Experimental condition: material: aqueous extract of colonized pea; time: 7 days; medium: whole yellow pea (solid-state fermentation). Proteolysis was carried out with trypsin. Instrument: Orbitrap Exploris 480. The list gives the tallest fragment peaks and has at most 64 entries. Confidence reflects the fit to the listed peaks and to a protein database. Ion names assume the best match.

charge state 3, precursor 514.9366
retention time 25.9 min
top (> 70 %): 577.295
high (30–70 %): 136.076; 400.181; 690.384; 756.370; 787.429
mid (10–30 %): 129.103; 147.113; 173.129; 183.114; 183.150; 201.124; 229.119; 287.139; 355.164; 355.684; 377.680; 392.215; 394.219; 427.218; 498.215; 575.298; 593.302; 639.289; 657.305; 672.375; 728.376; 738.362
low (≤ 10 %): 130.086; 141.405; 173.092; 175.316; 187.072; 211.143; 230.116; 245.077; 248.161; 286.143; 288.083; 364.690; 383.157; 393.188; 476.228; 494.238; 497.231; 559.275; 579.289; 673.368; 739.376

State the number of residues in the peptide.
15 amino acid residues.

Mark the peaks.
577.295 y6; 136.076 Imm-Y; 756.370 b7; 787.429 y8; 690.384 y7; 394.219 y8^2; 183.150 PI-CO internal; 738.362 b7-H2O; 392.215 y4; 147.113 y1; 575.298 b6-H2O; 129.103 y1-H2O; 593.302 b6; 672.375 y7-H2O; 728.376 a7; 427.218 b8^2; 130.086 y1-NH3; 248.161 y2; 211.143 PI internal; 173.092 AT internal; 393.188 PSHA internal; 494.238 PSHAT internal

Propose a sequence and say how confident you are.
VPSHATYPIGQGSTK
Chance of being right: 0.99
Other possibilities: none in contention

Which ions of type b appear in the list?
b6, b7 and b8.

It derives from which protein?
Endo-chitosanase C (csnC, Q2U5P1, Aspergillus oryzae), residues 63 to 77.

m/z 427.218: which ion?
m/z 427.218: b8^2, the first 8 residues (VPSHATYP), charge 2+.